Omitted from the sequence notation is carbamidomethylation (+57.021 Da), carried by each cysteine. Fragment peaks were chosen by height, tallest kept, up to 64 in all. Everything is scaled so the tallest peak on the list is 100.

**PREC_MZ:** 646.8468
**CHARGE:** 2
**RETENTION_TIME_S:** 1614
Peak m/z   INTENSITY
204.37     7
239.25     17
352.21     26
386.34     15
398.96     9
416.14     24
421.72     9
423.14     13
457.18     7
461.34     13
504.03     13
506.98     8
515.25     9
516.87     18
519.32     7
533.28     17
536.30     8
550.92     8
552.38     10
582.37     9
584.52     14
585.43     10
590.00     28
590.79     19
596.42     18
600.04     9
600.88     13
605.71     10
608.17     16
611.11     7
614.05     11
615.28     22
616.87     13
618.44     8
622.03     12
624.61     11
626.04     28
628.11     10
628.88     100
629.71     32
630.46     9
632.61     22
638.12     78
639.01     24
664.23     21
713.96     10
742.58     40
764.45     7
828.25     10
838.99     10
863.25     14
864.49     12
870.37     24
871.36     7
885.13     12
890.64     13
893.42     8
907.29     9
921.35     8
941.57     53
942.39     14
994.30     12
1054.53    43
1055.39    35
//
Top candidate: THLAQLENNPR, probability 0.98
PTMs: none | Chemical formula: C54H89N19O18 | Monoisotopic mass: 1291.6633 Da | Bonds covered: 7 of 10 | Neutral mass: 1291.679 Da
Peak annotations: 239.25 = b2 | 352.21 = b3 | 386.34 = y3 | 423.14 = b4 | 533.28 = b5-H2O | 596.42 = y10^2 | 638.12 = precursor-H2O^2 | 664.23 = b6 | 742.58 = y6 | 870.37 = y7 | 871.36 = y7 iso1 | 941.57 = y8 | 942.39 = y8 iso1 | 1054.53 = y9 | 1055.39 = y9 iso1

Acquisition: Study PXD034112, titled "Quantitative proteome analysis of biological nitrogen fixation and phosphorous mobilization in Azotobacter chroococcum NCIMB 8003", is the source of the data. Sample conditions: organism: Azotobacter chroococcum; strain: NCIMB 8003; material: cells. Enzyme used for proteolysis: trypsin. Precursors were fragmented using CID; instrument: Orbitrap Fusion. Fragment m/z values are accurate only to about 0.5.